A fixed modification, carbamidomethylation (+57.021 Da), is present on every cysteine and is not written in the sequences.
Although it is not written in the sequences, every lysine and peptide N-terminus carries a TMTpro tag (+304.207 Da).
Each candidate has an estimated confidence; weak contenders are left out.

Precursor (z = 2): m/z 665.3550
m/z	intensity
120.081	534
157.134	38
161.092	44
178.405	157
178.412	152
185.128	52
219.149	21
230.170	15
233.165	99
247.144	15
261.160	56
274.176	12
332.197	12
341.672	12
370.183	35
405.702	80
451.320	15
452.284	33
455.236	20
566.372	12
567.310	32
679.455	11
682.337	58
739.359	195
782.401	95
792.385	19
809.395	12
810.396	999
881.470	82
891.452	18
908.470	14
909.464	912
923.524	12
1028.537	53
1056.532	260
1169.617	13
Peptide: FDDGAVFLAA
Assignment confidence: very strong
Mods: only the fixed ones
Chemical formula: C56[13C]7H93N11[15N]2O18
Error: +1.3 ppm
Backbone bonds with an ion: 8 of 9
Observed mass: 1328.695 Da
Ion assignments:
120.081	534	F immonium
157.134	38	LA-CO internal
161.092	44	y2
178.405	157	n/a
178.412	152	n/a
185.128	52	LA internal
219.149	21	VF-CO internal
230.170	15	n/a
233.165	99	FL-CO internal
247.144	15	VF internal
261.160	56	FL internal
274.176	12	y3
332.197	12	FLA internal
341.672	12	n/a
370.183	35	n/a
405.702	80	n/a
451.320	15	n/a
452.284	33	b1
455.236	20	n/a
566.372	12	n/a
567.310	32	b2
679.455	11	n/a
682.337	58	b3
739.359	195	b4
782.401	95	a5
792.385	19	b5-H2O
809.395	12	n/a
810.396	999	b5
881.470	82	a6
891.452	18	b6-H2O
908.470	14	n/a
909.464	912	b6
923.524	12	n/a
1028.537	53	a7
1056.532	260	b7
1169.617	13	b8

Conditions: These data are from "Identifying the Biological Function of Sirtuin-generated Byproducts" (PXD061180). The sample material stems from Homo sapiens. Sample details: strain: HCT116; material: cell lysate; extract: soluble fraction after 48-58 °C heat gradient; multiplexed treatments: water control, O-acetyl-ADP-ribose, ADP-ribose, nicotinamide, NAD, AMP (1 mM each). enzyme=trypsin. How were the spectra acquired? On Orbitrap Fusion Lumos, using HCD.